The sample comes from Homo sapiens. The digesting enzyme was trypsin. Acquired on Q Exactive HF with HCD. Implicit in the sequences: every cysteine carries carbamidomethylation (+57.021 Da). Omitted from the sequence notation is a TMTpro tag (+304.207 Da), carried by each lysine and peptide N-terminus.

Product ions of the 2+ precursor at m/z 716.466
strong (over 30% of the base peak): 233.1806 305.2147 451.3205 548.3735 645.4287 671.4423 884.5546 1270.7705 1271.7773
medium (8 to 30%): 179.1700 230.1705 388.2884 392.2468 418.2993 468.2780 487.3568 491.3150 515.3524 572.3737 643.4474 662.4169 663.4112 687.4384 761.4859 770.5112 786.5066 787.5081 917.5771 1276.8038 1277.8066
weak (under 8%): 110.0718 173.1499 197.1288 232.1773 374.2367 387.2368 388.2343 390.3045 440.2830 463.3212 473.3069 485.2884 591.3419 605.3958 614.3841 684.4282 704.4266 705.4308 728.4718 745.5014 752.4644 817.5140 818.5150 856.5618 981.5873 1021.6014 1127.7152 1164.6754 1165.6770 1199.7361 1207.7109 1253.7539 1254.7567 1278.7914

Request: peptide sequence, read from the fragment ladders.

The precursor sits at m/z 716.466 with charge 2+, so the neutral mass is 1430.917 Da.

y series read C-terminus first; origin at water plus a proton (19.018):
y1 451.3205: +432.3027 = K(+304.21)
y2 548.3735: +97.0530 = P
y3 662.4169: +114.0434 = N
y4 761.4859: +99.0690 = V
y 917.5771: +156.0912 = a gap consistent with R, or G + V
MH+ minus the last y ion: 514.35 = a gap consistent with L/I + P, after taking off the terminal +304.21

b ladder, starting at 1.007 for a proton, read from the N-terminus:
b2 515.3524: +514.3451 = a gap consistent with L/I + P, after taking off the terminal +304.21
b3 572.3737: +57.0213 = G
b4 671.4423: +99.0686 = V
b5 770.5112: +99.0689 = V
b6 884.5546: +114.0434 = N
Step from the final b ion to the whole peptide (MH+ - H2O): 529.36 = a gap consistent with K(+304.21) + P

These singly charged ions give only part of the sequence: [514.3451]GVVNPK.

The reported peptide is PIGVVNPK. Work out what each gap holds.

[TMTpro]-PI weighs 514.344, for the gap of 514.3451.
Peptide mass: 1430.911 Da (calculated).

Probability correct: 0.99
Fragment ions: cleaved tag = 305.21, y1 = 451.32, a2 = 487.36, b2 = 515.35, y2 = 548.37, b3 = 572.37, a4 = 643.45, y3 = 662.42, b4 = 671.44, y4 = 761.49, b5 = 770.51, a6 = 856.56, b6 = 884.55, y6 = 917.58